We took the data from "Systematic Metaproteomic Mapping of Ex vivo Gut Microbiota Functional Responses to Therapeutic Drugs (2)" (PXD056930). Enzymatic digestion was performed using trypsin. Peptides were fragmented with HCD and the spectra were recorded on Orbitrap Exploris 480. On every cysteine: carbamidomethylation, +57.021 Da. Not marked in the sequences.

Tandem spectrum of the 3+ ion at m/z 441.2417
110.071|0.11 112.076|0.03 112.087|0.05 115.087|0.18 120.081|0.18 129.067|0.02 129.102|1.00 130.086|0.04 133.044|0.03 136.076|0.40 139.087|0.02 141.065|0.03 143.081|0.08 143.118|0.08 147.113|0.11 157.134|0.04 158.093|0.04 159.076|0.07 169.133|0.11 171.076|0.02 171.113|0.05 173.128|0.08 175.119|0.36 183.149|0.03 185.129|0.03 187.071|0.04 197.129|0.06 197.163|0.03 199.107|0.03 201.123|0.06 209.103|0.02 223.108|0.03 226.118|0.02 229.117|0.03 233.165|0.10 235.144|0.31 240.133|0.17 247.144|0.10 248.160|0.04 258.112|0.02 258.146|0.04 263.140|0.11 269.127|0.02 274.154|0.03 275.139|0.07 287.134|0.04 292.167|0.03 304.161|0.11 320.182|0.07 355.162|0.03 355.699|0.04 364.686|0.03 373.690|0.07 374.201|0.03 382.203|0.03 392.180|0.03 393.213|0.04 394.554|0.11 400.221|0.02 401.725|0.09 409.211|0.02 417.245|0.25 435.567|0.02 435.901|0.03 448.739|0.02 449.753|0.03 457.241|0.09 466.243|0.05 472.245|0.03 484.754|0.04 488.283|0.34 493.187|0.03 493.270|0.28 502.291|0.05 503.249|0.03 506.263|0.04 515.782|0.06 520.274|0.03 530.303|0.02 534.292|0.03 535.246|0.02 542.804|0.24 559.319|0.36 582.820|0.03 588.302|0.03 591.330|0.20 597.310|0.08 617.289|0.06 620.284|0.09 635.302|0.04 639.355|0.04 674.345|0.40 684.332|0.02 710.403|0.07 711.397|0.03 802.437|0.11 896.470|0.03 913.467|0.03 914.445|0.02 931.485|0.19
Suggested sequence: KYVEKDAALER (99%)
Calculated monoisotopic mass: 1320.7038 Da
Error: -0.4 ppm
Intensity explained: 40%
Matched peaks:
- 112.09: R-NH3 immonium
- 136.08: Y immonium
- 158.09: y1-NH3
- 175.12: y1
- 274.15: b2-H2O
- 275.14: b2-NH3
- 287.13: y2-NH3
- 292.17: b2
- 304.16: y2
- 373.69: b6-NH3++
- 382.20: b6++
- 392.18: int(YVE)
- 393.21: y7-NH3++
- 400.22: y3-NH3
- 401.73: y7++
- 409.21: b7-NH3++
- 417.25: y3
- 435.57: prec-NH3+++
- 435.90: prec-NH3+++ 13C
- 457.24: y8-H2O++
- 466.24: y8++
- 488.28: y4
- 503.25: b4-NH3
- 515.78: y9++
- 520.27: b4
- 559.32: y5
- 588.30: y10-H2O++
- 597.31: y10++
- 674.35: y6
- 802.44: y7
- 913.47: y8-H2O
- 931.49: y8